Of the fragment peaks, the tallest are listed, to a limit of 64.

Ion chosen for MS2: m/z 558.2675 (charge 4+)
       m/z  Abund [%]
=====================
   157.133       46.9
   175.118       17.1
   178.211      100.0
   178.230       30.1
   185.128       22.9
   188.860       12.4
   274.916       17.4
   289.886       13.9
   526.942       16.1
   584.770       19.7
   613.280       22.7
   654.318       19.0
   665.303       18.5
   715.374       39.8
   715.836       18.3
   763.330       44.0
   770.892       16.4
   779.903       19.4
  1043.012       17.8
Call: ALSTGEK(+114.04)GFGYK(+114.04)GSC(+57.02)FHR (doubtful)
Fragment matches: 157.13: a2, 763.33: y6, 185.13: b2, 613.28: y9++, 584.77: y8++, 175.12: y1

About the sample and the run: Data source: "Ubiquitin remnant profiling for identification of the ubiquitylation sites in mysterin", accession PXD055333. The specimen is from Homo sapiens. Experimental condition: strain: HEK293T; material: cells; genotype: mysterin RING finger and RZ finger mutant (H4014N/H4509A) overexpression; extract: K-ε-GG ubiquitin remnant peptide enrichment. The digest was prepared with trypsin. Instrument = Orbitrap Fusion Lumos; fragmentation = HCD.